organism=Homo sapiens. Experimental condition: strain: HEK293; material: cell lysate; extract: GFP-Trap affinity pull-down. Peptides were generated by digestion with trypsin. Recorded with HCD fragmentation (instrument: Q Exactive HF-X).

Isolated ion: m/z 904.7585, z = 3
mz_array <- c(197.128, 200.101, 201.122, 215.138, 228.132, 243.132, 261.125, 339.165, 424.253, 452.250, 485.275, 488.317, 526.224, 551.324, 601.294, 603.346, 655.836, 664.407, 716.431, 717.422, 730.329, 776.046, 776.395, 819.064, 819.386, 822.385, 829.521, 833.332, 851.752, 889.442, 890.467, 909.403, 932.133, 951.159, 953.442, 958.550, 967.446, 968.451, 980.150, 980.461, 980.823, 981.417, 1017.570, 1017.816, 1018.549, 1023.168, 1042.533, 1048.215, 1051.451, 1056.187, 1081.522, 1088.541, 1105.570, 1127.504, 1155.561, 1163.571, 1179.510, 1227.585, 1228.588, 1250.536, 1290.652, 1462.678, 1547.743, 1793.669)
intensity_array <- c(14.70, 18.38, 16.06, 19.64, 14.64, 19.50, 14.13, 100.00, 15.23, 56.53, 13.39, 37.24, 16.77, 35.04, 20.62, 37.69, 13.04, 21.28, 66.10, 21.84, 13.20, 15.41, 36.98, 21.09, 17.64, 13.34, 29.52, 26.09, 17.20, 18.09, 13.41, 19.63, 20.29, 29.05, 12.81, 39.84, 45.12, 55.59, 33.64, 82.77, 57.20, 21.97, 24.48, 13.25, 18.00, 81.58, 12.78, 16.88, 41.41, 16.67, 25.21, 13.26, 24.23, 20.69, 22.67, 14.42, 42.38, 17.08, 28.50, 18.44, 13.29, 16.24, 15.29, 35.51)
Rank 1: SRELDECFAQANDQM(ox)EILDSLIR (99%)
Molecular formula: C112H182N32O42S2
Mass error: +0.2 ppm
Explained intensity: 24%
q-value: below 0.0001
Precursor neutral mass: 2711.254 Da
Ion assignments: 488.317 (y4) | 526.224 (b9++) | 601.294 (b5) | 603.346 (y5) | 716.431 (y6) | 730.329 (b6) | 829.521 (y7) | 833.332 (b7) | 958.550 (y8) | 1051.451 (b9) | 1105.570 (y9) | 1179.510 (b10) | 1250.536 (b11)